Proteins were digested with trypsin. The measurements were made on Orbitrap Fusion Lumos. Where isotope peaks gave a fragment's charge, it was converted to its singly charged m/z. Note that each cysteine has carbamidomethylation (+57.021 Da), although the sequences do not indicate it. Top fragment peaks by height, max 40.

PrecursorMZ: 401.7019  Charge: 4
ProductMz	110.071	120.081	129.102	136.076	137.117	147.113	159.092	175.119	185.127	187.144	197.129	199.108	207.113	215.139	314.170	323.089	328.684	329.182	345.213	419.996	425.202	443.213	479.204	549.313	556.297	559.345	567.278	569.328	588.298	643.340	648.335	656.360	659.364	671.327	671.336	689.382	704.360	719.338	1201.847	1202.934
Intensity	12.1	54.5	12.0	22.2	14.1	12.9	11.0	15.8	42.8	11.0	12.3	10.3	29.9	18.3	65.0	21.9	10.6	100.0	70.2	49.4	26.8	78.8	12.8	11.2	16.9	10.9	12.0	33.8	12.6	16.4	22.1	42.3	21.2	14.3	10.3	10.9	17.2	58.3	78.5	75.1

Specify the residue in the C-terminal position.
It is arginine (R).

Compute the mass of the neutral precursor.
Applying (m/z − 1.00728) × 4 yields 1602.778 Da.

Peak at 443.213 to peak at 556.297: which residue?
The gap equals 113.084 and corresponds to leucine or isoleucine (L/I), which has a residue mass of 113.084.

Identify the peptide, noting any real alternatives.
NK(+8)HEAMITDLEER(+10), 99%

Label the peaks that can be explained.
- y3, 443.213
- y2, 314.170
- b6, 719.338
- y1, 185.127
- y3-H2O, 425.202
- y4, 556.297
- y5, 671.327
- b5, 588.298
- H immonium, 110.071

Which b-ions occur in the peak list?
b5 and b6.

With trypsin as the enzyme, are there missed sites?
No site was missed.

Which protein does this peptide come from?
Myosin-9 (MYH9, P35579), residues 1023 to 1035.